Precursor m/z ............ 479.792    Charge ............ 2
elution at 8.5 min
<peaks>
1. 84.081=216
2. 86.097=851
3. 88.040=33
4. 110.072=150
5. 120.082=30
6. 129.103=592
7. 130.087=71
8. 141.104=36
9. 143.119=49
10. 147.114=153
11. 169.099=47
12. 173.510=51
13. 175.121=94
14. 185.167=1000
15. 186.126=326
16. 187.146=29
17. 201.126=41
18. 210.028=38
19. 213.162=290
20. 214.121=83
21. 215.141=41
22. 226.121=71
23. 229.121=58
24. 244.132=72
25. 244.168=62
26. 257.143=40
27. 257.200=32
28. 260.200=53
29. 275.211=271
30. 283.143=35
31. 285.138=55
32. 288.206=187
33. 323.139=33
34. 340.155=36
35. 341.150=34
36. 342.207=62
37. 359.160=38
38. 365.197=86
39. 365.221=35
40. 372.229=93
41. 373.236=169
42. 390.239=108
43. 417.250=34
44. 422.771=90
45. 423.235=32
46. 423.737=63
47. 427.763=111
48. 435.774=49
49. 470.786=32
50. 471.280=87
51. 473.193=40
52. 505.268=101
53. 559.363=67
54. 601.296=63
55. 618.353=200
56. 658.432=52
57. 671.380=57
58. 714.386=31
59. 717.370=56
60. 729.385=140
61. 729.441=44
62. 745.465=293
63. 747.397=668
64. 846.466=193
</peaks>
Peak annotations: y1+ +R (175.121) | y2+ +I (288.206) | y7++ (365.221) | b7+ (671.380) | precursor-H2O++ (470.786) | precursor-NH3++ (471.280) | Imm-K-NH3 (84.081) | Imm-L/I (86.097)
ID: KTPLSGSIR (50%); alternatively NVILERSK (10%)
Measured neutral mass: 957.569 Da

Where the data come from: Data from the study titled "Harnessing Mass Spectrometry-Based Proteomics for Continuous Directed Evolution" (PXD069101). Sample source (organism): Saccharomyces cerevisiae. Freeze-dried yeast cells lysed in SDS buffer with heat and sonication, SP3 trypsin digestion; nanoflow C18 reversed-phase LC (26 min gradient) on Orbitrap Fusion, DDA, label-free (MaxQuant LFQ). Conditions of this sample: method: nano C18 LC, Orbitrap Fusion DDA, label-free. The sample was digested using trypsin. MS/MS fragmentation: HCD.